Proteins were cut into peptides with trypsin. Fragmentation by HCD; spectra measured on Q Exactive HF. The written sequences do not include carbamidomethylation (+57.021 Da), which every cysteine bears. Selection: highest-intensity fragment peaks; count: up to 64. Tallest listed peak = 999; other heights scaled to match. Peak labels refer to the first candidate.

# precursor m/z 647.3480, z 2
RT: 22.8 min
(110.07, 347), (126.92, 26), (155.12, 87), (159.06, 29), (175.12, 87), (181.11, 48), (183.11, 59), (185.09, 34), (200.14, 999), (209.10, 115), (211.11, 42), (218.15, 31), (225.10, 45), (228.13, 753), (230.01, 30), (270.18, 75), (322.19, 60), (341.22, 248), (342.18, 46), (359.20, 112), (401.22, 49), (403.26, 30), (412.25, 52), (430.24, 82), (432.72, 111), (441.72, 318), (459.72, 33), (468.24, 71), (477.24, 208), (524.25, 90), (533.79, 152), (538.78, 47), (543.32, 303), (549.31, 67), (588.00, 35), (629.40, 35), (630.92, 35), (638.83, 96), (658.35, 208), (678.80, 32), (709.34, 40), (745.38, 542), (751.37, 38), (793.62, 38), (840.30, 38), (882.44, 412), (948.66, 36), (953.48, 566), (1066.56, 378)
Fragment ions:
mz,ion
175.12,y1 +R
359.20,y3 +PS
430.24,y4 +A
543.32,y5 +I
658.35,y6 +D
745.38,y7 +S
882.44,y8 +H
441.72,y8 2+
953.48,y9 +A
477.24,y9 2+
1066.56,y10 +L
533.79,y10 2+
228.13,b2 +NI
341.22,b3 +L
412.25,b4 +A
549.31,b5 +H
751.37,b7 +SD
342.18,y3-NH3
432.72,y8-H2O 2+
468.24,y9-H2O 2+
211.11,b2-NH3
200.14,a2
638.83,parent-NH3 2+
181.11,AH-CO internal
185.09,PS internal
209.10,AH internal
225.10,HS internal
322.19,LAH internal
110.07,H immonium
Best match: NILAHSDIAPSR
P(correct): 99%
Error: -1.7 ppm; Matched intensity: 88%; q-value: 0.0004